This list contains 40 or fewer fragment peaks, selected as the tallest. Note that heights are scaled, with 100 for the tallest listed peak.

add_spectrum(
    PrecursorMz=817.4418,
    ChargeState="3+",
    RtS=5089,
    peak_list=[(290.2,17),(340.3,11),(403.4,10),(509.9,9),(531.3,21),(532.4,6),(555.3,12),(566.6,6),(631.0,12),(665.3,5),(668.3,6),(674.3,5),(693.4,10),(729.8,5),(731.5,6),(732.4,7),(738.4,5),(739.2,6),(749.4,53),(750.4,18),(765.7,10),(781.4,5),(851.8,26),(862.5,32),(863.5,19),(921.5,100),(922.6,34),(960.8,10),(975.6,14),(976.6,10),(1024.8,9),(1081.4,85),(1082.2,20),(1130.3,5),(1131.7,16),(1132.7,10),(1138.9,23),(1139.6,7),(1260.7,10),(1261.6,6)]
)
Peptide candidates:
  (itraq8)-TSTVDLPIESQLLW(diox)QLDR 90%
Mass error: +1.2 ppm
Explained intensity: 87%
Backbone bonds with an ion: 13 of 17
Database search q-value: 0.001
Protein: Heat shock 70 kDa protein 4 (Hspa4, O88600)
Location: 574-591
Annotation: y2 = 290.2 | y3 = 403.4 | y4 = 531.3 | y5 = 749.4 | y6 = 862.5 | y7 = 975.6 | y12²⁺ = 765.7 | b4 = 693.4 | b6 = 921.5 | b7²⁺ = 509.9 | b8 = 1131.7 | b9 = 1260.7 | b9²⁺ = 631.0 | b10²⁺ = 674.3 | b11²⁺ = 738.4 | b13²⁺ = 851.8 | b14²⁺ = 960.8 | b15²⁺ = 1024.8 | b16²⁺ = 1081.4 | b17²⁺ = 1138.9 | y5-H2O = 731.5 | y5-NH3 = 732.4 | y4 M+1 = 532.4 | y5 M+1 = 750.4 | y6 M+1 = 863.5 | b6 M+1 = 922.6 | y7 M+1 = 976.6 | b8 M+1 = 1132.7 | b9 M+1 = 1261.6

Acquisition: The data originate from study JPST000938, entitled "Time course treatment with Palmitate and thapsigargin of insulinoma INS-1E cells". Organism: Rattus rattus. Recorded for this sample: material: INS-1E insulinoma cells; strain: INS-1E. For digestion, trypsin was used. Recorded with CID fragmentation (instrument: LTQ Orbitrap Velos). Fragment m/z values are accurate only to about 0.5.